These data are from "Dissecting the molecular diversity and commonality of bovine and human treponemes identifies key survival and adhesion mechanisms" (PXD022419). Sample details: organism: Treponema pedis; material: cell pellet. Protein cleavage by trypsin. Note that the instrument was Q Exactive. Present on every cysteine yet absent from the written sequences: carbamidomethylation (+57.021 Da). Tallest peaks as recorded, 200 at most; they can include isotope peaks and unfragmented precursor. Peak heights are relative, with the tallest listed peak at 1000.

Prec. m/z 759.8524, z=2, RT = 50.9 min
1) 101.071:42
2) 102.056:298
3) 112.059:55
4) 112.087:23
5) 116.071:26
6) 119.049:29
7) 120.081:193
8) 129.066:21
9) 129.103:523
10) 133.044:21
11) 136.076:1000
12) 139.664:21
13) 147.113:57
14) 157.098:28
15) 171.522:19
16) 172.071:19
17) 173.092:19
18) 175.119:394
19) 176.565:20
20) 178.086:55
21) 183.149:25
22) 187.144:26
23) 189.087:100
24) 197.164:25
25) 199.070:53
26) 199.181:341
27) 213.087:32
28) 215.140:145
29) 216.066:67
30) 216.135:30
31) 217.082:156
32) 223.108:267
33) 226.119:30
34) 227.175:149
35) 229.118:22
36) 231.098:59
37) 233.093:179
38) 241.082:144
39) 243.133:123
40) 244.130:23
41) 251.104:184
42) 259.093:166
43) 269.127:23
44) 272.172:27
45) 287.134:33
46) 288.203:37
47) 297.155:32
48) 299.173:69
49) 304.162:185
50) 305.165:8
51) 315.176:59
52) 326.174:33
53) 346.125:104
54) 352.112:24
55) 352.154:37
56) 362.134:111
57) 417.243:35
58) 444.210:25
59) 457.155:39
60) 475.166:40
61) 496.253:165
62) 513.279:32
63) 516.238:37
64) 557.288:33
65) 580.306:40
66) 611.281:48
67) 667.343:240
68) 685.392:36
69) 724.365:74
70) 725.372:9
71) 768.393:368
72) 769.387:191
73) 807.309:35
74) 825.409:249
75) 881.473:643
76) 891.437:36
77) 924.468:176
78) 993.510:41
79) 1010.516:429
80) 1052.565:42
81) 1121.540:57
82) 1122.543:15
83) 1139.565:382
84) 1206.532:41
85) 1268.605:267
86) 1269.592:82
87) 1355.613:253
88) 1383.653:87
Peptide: YSEEELTSYLER
How sure: 0.99
PTMs: none; Share of listed intensity explained: 64%; Bond coverage: 11 of 11
Peak labels:
102.056	E immonium
112.087	R-NH3 immonium
136.076	Y immonium
175.119	y1
187.144	int. LT-CO
189.087	int. TS
199.070	int. SE-H2O
215.140	int. LT
217.082	int. SE
223.108	a2
231.098	int. EE-CO
233.093	b2-H2O
241.082	int. EE-H2O
243.133	int. EL
251.104	b2
259.093	int. EE
287.134	y2-NH3
304.162	y2
305.165	y2 13C
346.125	int. SEE
352.154	a3
362.134	b3-H2O
417.243	y3
475.166	int. SEEE
580.306	y4
667.343	y5
768.393	y6
881.473	y7
1010.516	y8
1121.540	y9-H2O
1122.543	y9-H2O 13C
1139.565	y9
1268.605	y10
1355.613	y11
Probable second peptide in the scan: LIADKLEIDESKVTLDSSFR [z=3] - b2 227.175, y4 496.253, y5 611.281, y6 724.365, y7 825.409